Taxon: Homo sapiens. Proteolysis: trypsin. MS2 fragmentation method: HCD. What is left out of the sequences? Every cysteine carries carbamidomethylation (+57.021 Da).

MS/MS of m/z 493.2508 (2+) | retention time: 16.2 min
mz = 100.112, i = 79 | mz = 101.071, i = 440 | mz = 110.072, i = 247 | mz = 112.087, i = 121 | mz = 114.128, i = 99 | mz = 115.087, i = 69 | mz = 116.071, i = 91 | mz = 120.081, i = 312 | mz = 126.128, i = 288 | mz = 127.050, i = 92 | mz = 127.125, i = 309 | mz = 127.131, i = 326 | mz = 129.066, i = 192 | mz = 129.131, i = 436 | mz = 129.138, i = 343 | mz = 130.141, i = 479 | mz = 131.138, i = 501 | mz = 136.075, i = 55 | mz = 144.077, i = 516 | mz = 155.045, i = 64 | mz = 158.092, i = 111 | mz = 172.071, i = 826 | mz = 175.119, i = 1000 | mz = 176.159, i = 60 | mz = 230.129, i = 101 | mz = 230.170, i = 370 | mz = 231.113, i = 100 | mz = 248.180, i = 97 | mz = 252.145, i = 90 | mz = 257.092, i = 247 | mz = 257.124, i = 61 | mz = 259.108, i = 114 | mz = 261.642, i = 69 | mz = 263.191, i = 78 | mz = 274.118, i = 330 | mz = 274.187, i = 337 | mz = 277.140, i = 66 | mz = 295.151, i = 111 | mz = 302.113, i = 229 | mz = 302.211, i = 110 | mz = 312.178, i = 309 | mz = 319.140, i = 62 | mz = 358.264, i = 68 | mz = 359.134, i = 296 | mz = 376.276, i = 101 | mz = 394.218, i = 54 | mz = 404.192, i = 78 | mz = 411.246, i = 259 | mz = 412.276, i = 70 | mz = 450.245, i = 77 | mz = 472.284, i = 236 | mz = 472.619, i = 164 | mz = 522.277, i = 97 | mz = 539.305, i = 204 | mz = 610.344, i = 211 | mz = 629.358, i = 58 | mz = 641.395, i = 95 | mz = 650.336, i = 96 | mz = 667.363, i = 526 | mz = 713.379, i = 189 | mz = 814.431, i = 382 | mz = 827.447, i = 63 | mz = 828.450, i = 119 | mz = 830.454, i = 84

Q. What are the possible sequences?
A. (carb)-QFGAQVHR
Chance of being right: 99%
Lower-ranked matches: none found

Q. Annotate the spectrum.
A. {"101.07": "immonium Q", "110.07": "immonium H", "112.09": "immonium R-NH3", "120.08": "immonium F", "129.07": "internal-GA", "144.08": "a1", "158.09": "y1-NH3", "172.07": "b1", "175.12": "y1", "257.12": "internal-GAQ", "261.64": "y4-NH3++", "295.15": "y2-NH3", "302.11": "b2-NH3", "312.18": "y2", "319.14": "b2", "359.13": "b3-NH3", "394.22": "y3-NH3", "404.19": "internal-FGAQ", "411.25": "y3", "522.28": "y4-NH3", "539.31": "y4", "610.34": "y5", "650.34": "y6-NH3", "667.36": "y6", "814.43": "y7"}